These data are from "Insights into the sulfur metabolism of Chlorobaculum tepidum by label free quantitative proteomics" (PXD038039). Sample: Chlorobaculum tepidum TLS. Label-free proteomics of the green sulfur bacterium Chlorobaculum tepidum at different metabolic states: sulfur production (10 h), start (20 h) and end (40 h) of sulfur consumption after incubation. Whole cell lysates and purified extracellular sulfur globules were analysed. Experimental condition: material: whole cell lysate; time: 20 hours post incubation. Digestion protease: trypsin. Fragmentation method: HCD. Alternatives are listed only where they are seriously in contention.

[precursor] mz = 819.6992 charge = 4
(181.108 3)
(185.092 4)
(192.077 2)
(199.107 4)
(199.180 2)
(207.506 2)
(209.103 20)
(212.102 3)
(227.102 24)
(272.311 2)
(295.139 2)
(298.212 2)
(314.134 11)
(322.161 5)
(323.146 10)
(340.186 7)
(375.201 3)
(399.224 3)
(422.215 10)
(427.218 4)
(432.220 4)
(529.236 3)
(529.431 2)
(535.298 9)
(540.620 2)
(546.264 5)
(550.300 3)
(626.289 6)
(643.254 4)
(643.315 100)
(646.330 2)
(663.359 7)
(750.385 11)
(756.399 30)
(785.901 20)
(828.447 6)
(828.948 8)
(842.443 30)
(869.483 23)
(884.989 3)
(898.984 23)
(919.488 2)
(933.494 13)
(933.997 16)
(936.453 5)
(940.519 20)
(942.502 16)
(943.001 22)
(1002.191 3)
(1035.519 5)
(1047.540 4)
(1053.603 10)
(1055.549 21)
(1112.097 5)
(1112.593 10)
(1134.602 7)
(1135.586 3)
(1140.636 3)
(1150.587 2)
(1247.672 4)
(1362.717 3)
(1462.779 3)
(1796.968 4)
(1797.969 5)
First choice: AHNVLQSADVVLHDALISPEILALLPNGAER
Assignment confidence: 99%
Modifications: none; Monoisotopic mass: 3274.7674 Da; Cleavages seen: 22 of 30; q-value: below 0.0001; Protein's organism: Chlorobaculum tepidum
Peak annotations: a2 at 181.108, SP internal at 185.092, PE-CO internal at 199.107, b2 at 209.103, PN internal at 212.102, PE internal at 227.102, ALI internal at 298.212, SPE internal at 314.134, y6^2+ at 322.161, b3 at 323.146, PEI internal at 340.186, y3 at 375.201, b4 at 422.215, ISPE internal at 427.218, y4 at 432.220, y5-NH3 at 529.236, b5 at 535.298, y5 at 546.264, y6-NH3 at 626.289, y6 at 643.315, b6-NH3 at 646.330, b6 at 663.359, b7 at 750.385, y7 at 756.399, b15^2+ at 785.901, b16^2+ at 842.443, y8 at 869.483, b17^2+ at 898.984, b18-H2O^2+ at 933.494, b18-NH3^2+ at 933.997, b9 at 936.453, y9 at 940.519, b18^2+ at 942.502, b18^2+ isotope at 943.001, b10 at 1035.519, y10 at 1053.603, b20^2+ at 1055.549, b21^2+ at 1112.097, b21^2+ isotope at 1112.593, b12 at 1247.672, y14-NH3 at 1462.779, b17 at 1796.968, b17 isotope at 1797.969